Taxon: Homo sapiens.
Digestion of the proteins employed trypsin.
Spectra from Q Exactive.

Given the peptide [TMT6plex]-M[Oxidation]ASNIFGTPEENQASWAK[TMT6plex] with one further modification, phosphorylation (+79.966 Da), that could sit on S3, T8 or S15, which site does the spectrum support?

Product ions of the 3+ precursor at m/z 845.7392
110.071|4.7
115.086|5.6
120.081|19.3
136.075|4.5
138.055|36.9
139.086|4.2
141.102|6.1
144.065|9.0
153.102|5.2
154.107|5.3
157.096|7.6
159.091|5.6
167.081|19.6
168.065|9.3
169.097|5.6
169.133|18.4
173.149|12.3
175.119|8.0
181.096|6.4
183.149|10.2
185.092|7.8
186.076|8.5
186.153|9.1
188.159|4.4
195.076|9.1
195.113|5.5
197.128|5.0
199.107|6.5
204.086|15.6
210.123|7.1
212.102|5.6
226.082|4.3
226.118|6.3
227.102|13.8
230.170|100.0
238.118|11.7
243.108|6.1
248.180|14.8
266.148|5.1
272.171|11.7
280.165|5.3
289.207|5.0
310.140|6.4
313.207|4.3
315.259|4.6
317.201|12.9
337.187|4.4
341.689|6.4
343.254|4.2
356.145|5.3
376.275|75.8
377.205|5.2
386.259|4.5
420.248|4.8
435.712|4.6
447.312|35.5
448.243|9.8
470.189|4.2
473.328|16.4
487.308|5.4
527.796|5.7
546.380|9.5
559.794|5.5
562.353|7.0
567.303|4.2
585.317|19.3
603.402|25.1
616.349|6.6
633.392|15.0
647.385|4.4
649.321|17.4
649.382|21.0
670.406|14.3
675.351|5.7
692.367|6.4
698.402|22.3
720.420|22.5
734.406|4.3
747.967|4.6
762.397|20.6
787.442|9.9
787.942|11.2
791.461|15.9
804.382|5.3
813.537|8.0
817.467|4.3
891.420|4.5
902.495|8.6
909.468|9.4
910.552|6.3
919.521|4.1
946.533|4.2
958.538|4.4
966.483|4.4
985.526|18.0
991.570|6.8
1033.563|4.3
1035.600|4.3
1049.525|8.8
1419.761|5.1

Site assignment: T8 ([TMT6plex]-M[Oxidation]ASNIFGT[Phospho]PEENQASWAK[TMT6plex]). Compatible with b4 at 649.321, b5 at 762.397 and b6 at 909.468: T8. Not compatible: S3. Looking at y4 at 720.420, y5 at 791.461 and y7 at 1033.563, the match is with T8, not with S15.

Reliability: very high
Peak labels:
| m/z | ion |
|---|---|
| 120.081 | immonium F |
| 159.091 | immonium W |
| 230.170 | tag ion |
| 317.201 | y3++ |
| 356.145 | PEE internal |
| 376.275 | y1 |
| 377.205 | b1 |
| 420.248 | a2 |
| 447.312 | y2 |
| 448.243 | b2 |
| 470.189 | PEEN internal |
| 585.317 | b4-CH4SO |
| 633.392 | y3 |
| 649.321 | b4 |
| 698.402 | b5-CH4SO |
| 720.420 | y4 |
| 734.406 | a5 |
| 762.397 | b5 |
| 791.461 | y5 |
| 902.495 | y6-NH3 |
| 909.468 | b6 |
| 919.521 | y6 |
| 966.483 | b7 |
| 1033.563 | y7 |
| 1049.525 | b8-H3PO4 |